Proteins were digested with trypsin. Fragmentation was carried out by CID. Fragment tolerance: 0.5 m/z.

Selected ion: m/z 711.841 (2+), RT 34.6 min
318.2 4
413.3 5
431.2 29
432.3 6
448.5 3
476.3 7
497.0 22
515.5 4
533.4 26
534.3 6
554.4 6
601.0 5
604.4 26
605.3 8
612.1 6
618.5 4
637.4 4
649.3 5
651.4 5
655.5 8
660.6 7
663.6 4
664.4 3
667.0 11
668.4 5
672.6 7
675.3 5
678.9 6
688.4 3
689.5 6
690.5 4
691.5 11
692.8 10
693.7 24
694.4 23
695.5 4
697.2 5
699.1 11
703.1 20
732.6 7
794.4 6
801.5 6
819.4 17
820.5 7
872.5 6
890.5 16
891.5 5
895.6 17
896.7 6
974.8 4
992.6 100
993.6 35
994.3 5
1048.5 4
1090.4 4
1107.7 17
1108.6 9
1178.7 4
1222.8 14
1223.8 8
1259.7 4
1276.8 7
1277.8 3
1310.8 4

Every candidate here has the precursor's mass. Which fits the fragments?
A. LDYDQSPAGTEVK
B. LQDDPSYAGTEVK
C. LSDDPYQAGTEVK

(C)

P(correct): 99%
Peak assignments: b_4-H2O 413.3 | b_4 431.2 | b_4 isotope 432.3 | y_8^2+ 448.5 | y_4 476.3 | y_9^2+ 497.0 | y_5-H2O 515.5 | y_5 533.4 | y_5 isotope 534.3 | y_10^2+ 554.4 | y_6 604.4 | y_6 isotope 605.3 | y_11^2+ 612.1 | y_12^2+ 655.5 | b_6 691.5 | precursor-H2O^2+ 703.1 | y_7 732.6 | b_7-H2O 801.5 | b_7 819.4 | b_7 isotope 820.5 | b_8-H2O 872.5 | b_8 890.5 | b_8 isotope 891.5 | y_8 895.6 | y_8 isotope 896.7 | y_9 992.6 | y_9 isotope 993.6 | b_10 1048.5 | y_10 1107.7 | y_10 isotope 1108.6 | y_11 1222.8 | y_11 isotope 1223.8 | b_12-NH3 1259.7 | b_12 1276.8 | b_12 isotope 1277.8